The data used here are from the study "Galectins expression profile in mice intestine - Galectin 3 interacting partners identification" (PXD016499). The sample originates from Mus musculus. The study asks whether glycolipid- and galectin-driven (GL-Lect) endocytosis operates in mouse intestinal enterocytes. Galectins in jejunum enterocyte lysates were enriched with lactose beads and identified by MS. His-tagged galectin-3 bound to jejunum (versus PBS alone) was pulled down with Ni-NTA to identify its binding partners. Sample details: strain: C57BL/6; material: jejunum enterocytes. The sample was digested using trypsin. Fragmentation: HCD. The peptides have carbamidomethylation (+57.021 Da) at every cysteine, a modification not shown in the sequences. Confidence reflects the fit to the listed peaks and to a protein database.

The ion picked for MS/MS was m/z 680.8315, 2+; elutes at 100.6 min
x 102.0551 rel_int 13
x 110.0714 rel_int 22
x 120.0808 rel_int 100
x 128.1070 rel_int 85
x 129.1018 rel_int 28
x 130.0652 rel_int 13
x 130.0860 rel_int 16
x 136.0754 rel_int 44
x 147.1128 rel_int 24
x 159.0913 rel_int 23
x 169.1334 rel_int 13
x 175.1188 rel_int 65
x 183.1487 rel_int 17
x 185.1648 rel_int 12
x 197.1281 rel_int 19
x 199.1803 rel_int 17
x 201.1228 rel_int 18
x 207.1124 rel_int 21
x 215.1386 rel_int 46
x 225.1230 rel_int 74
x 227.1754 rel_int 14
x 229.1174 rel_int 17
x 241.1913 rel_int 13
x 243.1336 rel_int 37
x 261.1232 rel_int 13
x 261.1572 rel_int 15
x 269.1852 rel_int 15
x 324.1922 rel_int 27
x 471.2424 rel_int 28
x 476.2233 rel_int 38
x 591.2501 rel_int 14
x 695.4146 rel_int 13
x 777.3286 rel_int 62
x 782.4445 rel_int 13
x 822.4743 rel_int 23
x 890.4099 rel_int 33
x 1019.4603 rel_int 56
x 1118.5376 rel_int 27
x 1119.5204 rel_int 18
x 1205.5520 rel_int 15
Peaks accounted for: 102.0551 imm. E, 128.1070 a1, 159.0913 imm. W, 175.1188 y1, 201.1228 internal-VE-CO, 215.1386 a2, 225.1230 b2-H2O, 229.1174 internal-VE, 243.1336 b2, 324.1922 b3-H2O, 471.2424 b4, 476.2233 y3, 591.2501 y4, 777.3286 y5, 890.4099 y6, 1019.4603 y7, 1205.5520 y9
Peptide: (+42.01)-LSVEIWDWDR, probability 85%
Elemental formula: C63H89N15O19
Calculated monoisotopic mass: 1359.6459 Da
Mass error: +1.9 ppm
Intensity explained: 56%
Protein match: Protein kinase C alpha type (Prkca, P20444)
Location: 240-249
Taxon: Mus musculus